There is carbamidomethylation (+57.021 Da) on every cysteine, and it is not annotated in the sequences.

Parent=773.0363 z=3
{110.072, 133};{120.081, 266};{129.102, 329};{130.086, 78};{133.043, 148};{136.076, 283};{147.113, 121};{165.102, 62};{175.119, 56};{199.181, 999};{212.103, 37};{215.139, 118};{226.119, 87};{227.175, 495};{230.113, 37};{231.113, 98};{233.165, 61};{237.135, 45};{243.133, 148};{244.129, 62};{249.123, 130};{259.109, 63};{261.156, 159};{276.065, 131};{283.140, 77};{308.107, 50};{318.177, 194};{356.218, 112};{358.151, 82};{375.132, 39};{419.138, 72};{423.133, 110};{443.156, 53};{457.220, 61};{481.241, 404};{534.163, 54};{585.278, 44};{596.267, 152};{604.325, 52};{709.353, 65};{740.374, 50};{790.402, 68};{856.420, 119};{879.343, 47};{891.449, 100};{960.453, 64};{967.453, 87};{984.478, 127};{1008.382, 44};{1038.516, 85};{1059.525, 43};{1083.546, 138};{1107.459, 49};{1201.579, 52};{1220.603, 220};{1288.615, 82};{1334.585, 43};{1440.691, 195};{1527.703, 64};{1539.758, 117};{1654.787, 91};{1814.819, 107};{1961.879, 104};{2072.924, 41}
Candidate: ILEFCDVGYHVQFIDYGNK
Assignment confidence: 99%
Runners-up: none close
Modifications: only the fixed ones | Precursor mass error: -0.6 ppm | Share of listed intensity explained: 78% | Bonds covered: 16 of 18 | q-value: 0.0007 | Order not fixed by the main ion series: G8-Y9
Ions assigned: 199.181 [a2], 227.175 [b2], 481.241 [y4], 129.102 [y1-18], 136.076 [Y immonium], 120.081 [F immonium], 1220.603 [y10], 1440.691 [y12], 318.177 [y3], 261.156 [y2], 596.267 [y5], 133.043 [C(cam) immonium], 243.133 [internal LE], 1083.546 [y9], 110.072 [H immonium], 276.065 [internal CD], 984.478 [y8], 147.113 [y1], 856.420 [y7], 215.139 [internal LE-28], 1539.758 [y13], 356.218 [b3], 423.133 [internal FCD], 1814.819 [y15], 1961.879 [y16], 1654.787 [y14], 967.453 [y8-17], 358.151 [internal GYH], 130.086 [y1-17], 709.353 [y6], 244.129 [y2-17], 457.220 [internal VGYH], 308.107 [internal FC], 237.135 [internal HV], 2072.924 [y17-18], 375.132 [internal CDV]

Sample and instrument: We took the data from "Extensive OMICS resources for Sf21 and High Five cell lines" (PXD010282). The study's record names Spodoptera frugiperda and Trichoplusia ni. Sample details: strain: Sf21; material: cells; extract: tryptic peptides, high pH reversed-phase prefractionated; method: MaxQuant Andromeda peak list, HCD FTMS. The proteins were cleaved with trypsin. Charge deconvolution was applied to those fragments whose charge was readable.